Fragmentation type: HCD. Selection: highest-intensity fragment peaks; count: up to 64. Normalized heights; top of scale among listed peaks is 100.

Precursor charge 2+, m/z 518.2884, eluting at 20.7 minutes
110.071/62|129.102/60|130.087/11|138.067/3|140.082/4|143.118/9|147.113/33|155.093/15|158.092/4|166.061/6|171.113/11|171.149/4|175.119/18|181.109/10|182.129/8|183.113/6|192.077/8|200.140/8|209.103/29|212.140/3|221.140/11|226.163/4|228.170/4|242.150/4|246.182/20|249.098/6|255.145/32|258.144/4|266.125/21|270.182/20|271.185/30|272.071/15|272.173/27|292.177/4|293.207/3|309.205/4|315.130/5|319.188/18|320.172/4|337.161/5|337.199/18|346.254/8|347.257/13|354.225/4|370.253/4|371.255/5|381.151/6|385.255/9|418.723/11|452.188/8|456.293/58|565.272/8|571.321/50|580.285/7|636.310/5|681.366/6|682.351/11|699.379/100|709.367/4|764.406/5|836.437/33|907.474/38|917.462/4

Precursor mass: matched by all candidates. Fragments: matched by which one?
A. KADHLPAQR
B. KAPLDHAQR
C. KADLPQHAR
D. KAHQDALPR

Answer D: KAHQDALPR. Matched fragment ions of the b and y series: 5 for A, 5 for B, 5 for C and 13 for D.

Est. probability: 0.99
Peak identities: 110.071 is Imm-H; 158.092 is y1-17; 175.119 is y1; 181.109 is int AH-28; 182.129 is b2-18; 183.113 is b2-17; 200.140 is b2; 209.103 is int AH; 255.145 is y2-17; 266.125 is int HQ; 272.173 is y2; 309.205 is a3; 315.130 is int QDA; 319.188 is b3-18; 320.172 is b3-17; 337.161 is int AHQ; 337.199 is b3; 381.151 is int HQD; 385.255 is y3; 418.723 is y7^2; 452.188 is int AHQD; 456.293 is y4; 571.321 is y5; 580.285 is b5; 681.366 is y6-18; 682.351 is y6-17; 699.379 is y6; 764.406 is b7; 836.437 is y7; 907.474 is y8